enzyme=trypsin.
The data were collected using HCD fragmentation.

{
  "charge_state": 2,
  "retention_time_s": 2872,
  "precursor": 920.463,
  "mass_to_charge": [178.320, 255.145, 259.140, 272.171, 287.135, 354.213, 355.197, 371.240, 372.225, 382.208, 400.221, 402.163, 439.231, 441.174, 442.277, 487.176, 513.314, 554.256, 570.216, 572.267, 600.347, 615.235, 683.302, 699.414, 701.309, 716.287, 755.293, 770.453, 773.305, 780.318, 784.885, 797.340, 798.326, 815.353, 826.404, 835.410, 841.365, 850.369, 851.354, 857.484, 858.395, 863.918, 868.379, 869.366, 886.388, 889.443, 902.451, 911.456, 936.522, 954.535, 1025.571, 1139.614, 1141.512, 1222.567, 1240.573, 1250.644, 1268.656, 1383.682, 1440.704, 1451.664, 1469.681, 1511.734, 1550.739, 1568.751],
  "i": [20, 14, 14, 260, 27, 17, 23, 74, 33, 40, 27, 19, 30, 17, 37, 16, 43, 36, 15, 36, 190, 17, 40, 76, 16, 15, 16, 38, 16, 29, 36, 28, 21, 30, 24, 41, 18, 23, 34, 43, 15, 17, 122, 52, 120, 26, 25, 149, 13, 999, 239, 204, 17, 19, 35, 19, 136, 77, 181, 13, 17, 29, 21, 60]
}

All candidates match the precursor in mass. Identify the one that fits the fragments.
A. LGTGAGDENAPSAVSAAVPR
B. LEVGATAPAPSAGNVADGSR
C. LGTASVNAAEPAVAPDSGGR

A, peptide LGTGAGDENAPSAVSAAVPR.

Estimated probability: 0.99
Ions assigned: [(272.171, "y2"), (371.240, "y3"), (442.277, "y4"), (513.314, "y5"), (600.347, "y6"), (699.414, "y7"), (770.453, "y8"), (857.484, "y9"), (954.535, "y10"), (1025.571, "y11"), (1139.614, "y12"), (1268.656, "y13"), (1383.682, "y14"), (1440.704, "y15"), (1511.734, "y16"), (784.885, "y17 2+"), (835.410, "y18 2+"), (863.918, "y19 2+"), (400.221, "b5"), (572.267, "b7"), (701.309, "b8"), (815.353, "b9"), (886.388, "b10"), (1141.512, "b13"), (1240.573, "b14"), (1469.681, "b17"), (1568.751, "b18"), (255.145, "y2-NH3"), (354.213, "y3-NH3"), (936.522, "y10-H2O"), (1250.644, "y13-H2O"), (826.404, "y18-H2O 2+"), (382.208, "b5-H2O"), (439.231, "b6-H2O"), (554.256, "b7-H2O"), (683.302, "b8-H2O"), (797.340, "b9-H2O"), (798.326, "b9-NH3"), (868.379, "b10-H2O"), (869.366, "b10-NH3"), (1222.567, "b14-H2O"), (1451.664, "b17-H2O"), (1550.739, "b18-H2O"), (372.225, "a5"), (858.395, "a10"), (911.456, "parent-H2O 2+"), (287.135, "GTGA internal"), (355.197, "PSAV internal")]